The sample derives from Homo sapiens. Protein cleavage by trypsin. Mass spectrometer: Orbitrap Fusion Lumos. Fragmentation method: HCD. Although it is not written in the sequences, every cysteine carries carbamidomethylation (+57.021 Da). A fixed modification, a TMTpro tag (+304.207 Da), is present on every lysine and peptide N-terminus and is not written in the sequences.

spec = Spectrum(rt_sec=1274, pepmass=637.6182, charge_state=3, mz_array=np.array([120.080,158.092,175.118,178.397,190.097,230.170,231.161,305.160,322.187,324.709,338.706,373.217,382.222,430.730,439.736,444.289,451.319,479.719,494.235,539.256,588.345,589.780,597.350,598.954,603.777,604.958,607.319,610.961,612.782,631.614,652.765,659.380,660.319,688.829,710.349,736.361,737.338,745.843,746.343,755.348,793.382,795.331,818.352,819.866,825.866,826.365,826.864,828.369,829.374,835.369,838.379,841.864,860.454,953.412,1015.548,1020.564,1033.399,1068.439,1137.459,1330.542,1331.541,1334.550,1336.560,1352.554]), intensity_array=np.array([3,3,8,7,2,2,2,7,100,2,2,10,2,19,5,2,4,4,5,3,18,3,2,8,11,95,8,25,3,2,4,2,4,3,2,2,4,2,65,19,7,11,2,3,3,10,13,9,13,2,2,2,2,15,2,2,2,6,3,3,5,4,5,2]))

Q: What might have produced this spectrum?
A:
* RSQS[Phospho]DCGELGDFR [99%]

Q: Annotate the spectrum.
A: {"y2": 322.187, "precursor-98^3": 604.958, "b11-98^2": 746.343, "b5-98^2": 430.730, "y8": 953.412, "b11^2": 795.331, "b8-98^2": 603.777, "b4-98^2": 373.217, "y1": 175.118, "y5": 607.319, "y7": 793.382, "y2-17": 305.160, "y9": 1068.439, "y4": 494.235, "b8^2": 652.765, "b9-98^2": 660.319, "b5^2": 479.719, "y10-98": 1137.459, "b10-98^2": 688.829, "y1-17": 158.092, "immonium F": 120.080, "b7-98^2": 539.256, "y12-98": 1352.554, "b3^2": 338.706, "precursor-18^3": 631.614, "y6": 736.361, "b5-98": 860.454, "b3-17": 659.380, "b1^2": 231.161}

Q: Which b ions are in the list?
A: b1, b3, b5, b8 and b11.

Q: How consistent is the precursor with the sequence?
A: The error is +0.7 ppm relative to the theoretical m/z of 637.6178.